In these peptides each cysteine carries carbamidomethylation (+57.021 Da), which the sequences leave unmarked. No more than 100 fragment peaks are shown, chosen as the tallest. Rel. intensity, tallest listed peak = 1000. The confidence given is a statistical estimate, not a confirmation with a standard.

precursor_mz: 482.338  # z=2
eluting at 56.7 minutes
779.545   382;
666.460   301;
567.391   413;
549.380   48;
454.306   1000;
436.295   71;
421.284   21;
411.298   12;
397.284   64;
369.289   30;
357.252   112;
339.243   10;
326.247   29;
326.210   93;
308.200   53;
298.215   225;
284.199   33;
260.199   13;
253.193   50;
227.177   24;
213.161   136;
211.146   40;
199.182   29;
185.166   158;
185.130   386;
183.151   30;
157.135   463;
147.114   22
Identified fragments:
y_1: 147.114
y_2: 260.199
y_3: 357.252
y_4: 454.306
y_5: 567.391
y_5^2: 284.199
y_6: 666.460
y_7: 779.545
b_2: 185.130
b_3: 298.215
b_4: 397.284
y_3-18: 339.243
y_4-18: 436.295
a_2: 157.135
a_4: 369.289
int LP-28: 183.151
int LV-28: 185.166
int LL-28: 199.182
int LP: 211.146
int LV: 213.161
int LL: 227.177
int LPP: 308.200
int LLV: 326.247
int LPPL: 421.284
Likeliest peptide: ALLVLPPLK
Match probability: 0.99
Not ruled out: n/a
Modifications: none
Formula: C48H86N10O10
Calculated monoisotopic mass: 962.6528 Da
Matched intensity: 95%
Protein: Uncharacterized protein C16orf46 (C16orf46, Q6P387)
Protein's organism: Homo sapiens
Precursor neutral mass: 962.661 Da
Residues the ladder does not order: A1-L2

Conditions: The sample was obtained from Homo sapiens. Cleaved with trypsin. The data were collected using HCD fragmentation.